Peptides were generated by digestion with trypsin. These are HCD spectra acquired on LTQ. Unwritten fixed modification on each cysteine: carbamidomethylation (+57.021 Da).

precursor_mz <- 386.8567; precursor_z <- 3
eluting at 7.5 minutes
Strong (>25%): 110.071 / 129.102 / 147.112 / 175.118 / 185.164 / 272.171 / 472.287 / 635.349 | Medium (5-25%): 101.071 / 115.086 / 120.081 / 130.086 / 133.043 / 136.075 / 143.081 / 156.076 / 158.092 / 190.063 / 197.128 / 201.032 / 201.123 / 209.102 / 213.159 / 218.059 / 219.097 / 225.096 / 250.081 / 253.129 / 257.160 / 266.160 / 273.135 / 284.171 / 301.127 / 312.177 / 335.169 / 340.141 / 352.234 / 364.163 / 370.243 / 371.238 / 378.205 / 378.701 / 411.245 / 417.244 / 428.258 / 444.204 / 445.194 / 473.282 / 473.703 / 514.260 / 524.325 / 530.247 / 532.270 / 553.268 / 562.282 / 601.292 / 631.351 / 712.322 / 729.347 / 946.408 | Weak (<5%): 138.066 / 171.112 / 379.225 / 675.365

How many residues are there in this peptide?
It has 10 residues.

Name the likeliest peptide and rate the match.
VLGCQSTEHK
Chance of being right: 99%

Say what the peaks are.
101.07 imm(Q) | 110.07 imm(H) | 129.10 y1-H2O | 130.09 y1-NH3 | 133.04 imm(C(cam)) | 147.11 y1 | 185.16 a2 | 213.16 b2 | 266.16 y2-H2O | 284.17 y2 | 445.19 y7²⁺ | 473.70 y8²⁺ | 514.26 y4 | 530.25 y9²⁺ | 601.29 y5 | 712.32 y6-NH3 | 729.35 y6 | 946.41 y8

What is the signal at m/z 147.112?
That peak, m/z 147.112, is y1: the last residue (K), charge 1+.

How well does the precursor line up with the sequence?
Compared with the calculated m/z (386.8572), the error amounts to -1.4 ppm.

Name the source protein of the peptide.
Probable pterin-4-alpha-carbinolamine dehydratase, chloroplastic (ATP1, Q9LU63), residues 79 to 88 (not unique: other genes encoding it, 1).